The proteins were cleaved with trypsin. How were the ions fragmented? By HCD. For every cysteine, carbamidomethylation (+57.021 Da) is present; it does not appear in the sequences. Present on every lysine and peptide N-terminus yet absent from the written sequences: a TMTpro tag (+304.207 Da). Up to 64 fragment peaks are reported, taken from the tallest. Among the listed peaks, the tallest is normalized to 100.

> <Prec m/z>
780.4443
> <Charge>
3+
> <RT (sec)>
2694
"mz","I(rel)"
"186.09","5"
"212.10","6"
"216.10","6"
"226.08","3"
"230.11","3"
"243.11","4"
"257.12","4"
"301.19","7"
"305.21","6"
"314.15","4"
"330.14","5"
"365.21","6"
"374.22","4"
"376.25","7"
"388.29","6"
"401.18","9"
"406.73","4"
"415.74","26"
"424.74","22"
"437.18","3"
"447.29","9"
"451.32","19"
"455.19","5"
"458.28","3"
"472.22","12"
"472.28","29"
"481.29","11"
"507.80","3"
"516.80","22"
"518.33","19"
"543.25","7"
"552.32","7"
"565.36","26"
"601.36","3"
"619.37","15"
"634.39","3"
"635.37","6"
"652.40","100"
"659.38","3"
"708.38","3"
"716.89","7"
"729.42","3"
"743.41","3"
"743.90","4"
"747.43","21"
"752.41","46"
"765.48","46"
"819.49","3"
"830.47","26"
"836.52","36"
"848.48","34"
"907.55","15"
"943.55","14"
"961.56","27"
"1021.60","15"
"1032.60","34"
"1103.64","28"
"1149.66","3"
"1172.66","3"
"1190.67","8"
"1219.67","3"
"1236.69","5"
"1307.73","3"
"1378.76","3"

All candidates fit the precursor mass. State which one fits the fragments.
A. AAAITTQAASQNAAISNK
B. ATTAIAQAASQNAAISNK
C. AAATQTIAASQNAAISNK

AAATQTIAASQNAAISNK (C). Ion matches (b and y): 18 for A, 16 for B and 21 for C.

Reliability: firm, 99%
Fragment assignments:
y1	451.32
y2	565.36
y3	652.40
y4	765.48
y5	836.52
y6	907.55
y7	1021.60
y8	1149.66
y9	1236.69
y10	1307.73
y11	1378.76
b1	376.25
b2	447.29
b3	518.33
b4	619.37
b5	747.43
b6	848.48
b7	961.56
b8	1032.60
b9	1103.64
b10	1190.67
y3-H2O	634.39
y3-NH3	635.37
y5-NH3	819.49
y9-NH3	1219.67
b4-H2O	601.36
b5-H2O	729.42
b6-H2O	830.47
b7-H2O	943.55
b10-H2O	1172.66
int(NA)	186.09
int(TQ-H2O)	212.10
int(SQ)	216.10
int(TQ)	230.11
int(QN)	243.11
int(NAA)	257.12
int(QNA)	314.15
int(SQN)	330.14
int(ASQN)	401.18
cleaved tag	305.21